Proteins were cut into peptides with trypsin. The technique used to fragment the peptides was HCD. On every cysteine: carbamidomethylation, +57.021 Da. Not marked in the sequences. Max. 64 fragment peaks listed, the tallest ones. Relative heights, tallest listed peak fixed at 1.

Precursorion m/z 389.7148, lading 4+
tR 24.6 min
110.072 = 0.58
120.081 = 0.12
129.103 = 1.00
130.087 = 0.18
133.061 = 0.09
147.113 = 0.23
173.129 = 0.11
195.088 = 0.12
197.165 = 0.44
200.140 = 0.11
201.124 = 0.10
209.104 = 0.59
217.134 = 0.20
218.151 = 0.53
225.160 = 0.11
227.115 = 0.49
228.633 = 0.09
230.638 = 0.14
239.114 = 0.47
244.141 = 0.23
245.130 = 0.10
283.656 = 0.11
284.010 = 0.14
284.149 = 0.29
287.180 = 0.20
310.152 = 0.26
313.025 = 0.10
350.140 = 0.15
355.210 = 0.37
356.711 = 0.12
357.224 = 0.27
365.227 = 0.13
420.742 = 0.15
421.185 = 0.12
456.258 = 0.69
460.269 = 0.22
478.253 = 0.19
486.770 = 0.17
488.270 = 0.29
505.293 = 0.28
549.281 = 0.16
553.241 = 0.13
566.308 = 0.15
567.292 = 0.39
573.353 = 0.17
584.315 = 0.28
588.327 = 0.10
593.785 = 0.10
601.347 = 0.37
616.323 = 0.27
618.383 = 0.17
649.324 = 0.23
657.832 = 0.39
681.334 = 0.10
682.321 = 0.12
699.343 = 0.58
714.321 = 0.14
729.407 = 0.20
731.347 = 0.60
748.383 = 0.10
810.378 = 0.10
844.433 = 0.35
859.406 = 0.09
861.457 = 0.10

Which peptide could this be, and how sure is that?
KLSRPFQN[Deamidated]QTHAK, 99%

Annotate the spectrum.
110.072 -> immonium H; 120.081 -> immonium F; 129.103 -> y1-H2O; 130.087 -> y1-NH3; 147.113 -> y1; 200.140 -> y2-H2O; 201.124 -> y2-NH3; 209.104 -> internal-HA; 217.134 -> internal-PF-CO; 218.151 -> y2; 225.160 -> b2-NH3; 228.633 -> y4(2+); 239.114 -> internal-TH; 244.141 -> internal-SR; 245.130 -> internal-PF; 283.656 -> y5-H2O(2+); 284.149 -> y5-NH3(2+); 310.152 -> internal-THA; 355.210 -> y3; 356.711 -> b6-NH3(2+); 357.224 -> internal-LSR; 365.227 -> b6(2+); 420.742 -> b7-NH3(2+); 456.258 -> y4; 478.253 -> b8-NH3(2+); 486.770 -> b8(2+); 566.308 -> y5-H2O; 567.292 -> y5-NH3; 584.315 -> y5; 649.324 -> y11-NH3(2+); 657.832 -> y11(2+); 681.334 -> y6-H2O; 682.321 -> y6-NH3; 699.343 -> y6; 810.378 -> y7-NH3

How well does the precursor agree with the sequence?
Theoretical m/z 389.7139; mass error +2.2 ppm.